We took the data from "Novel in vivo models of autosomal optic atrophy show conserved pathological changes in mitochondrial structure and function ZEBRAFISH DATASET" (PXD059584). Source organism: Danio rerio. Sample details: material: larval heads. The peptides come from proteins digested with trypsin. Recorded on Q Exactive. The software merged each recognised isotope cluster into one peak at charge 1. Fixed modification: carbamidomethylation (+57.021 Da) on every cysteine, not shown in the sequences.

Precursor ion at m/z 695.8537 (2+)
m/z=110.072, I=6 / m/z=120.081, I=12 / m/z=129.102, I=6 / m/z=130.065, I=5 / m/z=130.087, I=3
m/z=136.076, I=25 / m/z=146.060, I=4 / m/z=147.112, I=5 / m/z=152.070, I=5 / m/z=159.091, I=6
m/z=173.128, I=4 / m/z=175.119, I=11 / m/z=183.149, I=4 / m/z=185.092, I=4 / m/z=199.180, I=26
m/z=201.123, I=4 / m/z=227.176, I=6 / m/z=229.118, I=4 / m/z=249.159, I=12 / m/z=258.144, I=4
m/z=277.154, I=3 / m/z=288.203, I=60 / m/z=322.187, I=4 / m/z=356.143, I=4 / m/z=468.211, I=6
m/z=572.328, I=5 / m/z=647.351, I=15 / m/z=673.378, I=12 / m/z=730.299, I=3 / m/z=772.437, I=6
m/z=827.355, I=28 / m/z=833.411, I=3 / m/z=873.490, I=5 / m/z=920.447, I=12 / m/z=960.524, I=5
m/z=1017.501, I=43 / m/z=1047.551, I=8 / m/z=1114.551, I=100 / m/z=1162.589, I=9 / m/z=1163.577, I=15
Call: LYPPSADFPDLR
Match probability: 99%
Other candidates: none close
Modifications: none
Molecular formula: C65H95N15O19
Monoisotopic mass: 1389.6929 Da
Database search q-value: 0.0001
Order not shown by the fragments: L1-Y2, A6-D7, F8-D10
Assigned peaks: 1114.551 = y10, 288.203 = y2, 1017.501 = y9, 136.076 = immonium Y, 647.351 = y5, 920.447 = y8, 249.159 = a2, 120.081 = immonium F, 175.119 = y1, 468.211 = internal PPSAD, 229.118 = internal DL, 201.123 = internal DL-CO, 185.092 = internal PS, 833.411 = y7, 277.154 = b2